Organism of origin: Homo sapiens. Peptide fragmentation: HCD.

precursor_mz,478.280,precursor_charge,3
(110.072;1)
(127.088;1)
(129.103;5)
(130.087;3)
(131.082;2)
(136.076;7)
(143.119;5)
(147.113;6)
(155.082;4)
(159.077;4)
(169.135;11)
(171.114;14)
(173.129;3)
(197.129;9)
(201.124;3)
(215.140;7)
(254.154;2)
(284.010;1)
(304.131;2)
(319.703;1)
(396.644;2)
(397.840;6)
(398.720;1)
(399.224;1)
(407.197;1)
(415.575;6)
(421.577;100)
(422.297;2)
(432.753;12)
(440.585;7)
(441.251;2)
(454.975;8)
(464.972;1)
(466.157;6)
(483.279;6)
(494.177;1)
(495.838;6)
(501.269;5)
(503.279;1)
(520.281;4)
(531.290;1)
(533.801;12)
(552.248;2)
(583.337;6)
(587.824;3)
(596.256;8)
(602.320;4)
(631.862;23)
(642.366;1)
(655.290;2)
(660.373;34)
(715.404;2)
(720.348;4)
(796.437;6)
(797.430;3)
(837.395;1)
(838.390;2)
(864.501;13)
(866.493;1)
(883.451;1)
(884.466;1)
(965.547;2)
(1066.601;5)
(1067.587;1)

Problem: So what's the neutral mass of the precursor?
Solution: 1431.818 Da. Working: subtract the proton mass 1.00728 from the m/z, then multiply by 3.

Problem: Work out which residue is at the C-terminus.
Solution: K (lysine).

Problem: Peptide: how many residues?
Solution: 13 residues long.

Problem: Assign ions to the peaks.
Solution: 110.072 imm. H, 129.103 y1-H2O, 130.087 y1-NH3, 143.119 a2, 147.113 y1, 171.114 b2, 319.703 y5^2, 399.224 internal PVTT, 421.577 y11^3, 432.753 y7^2, 440.585 y12^3, 483.279 y8^2, 533.801 y9^2, 583.337 y10^2, 631.862 y11^2, 660.373 y12^2, 864.501 y7, 965.547 y8, 1066.601 y9

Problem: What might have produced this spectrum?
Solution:
* LGPVTTPEHQLLK: 99%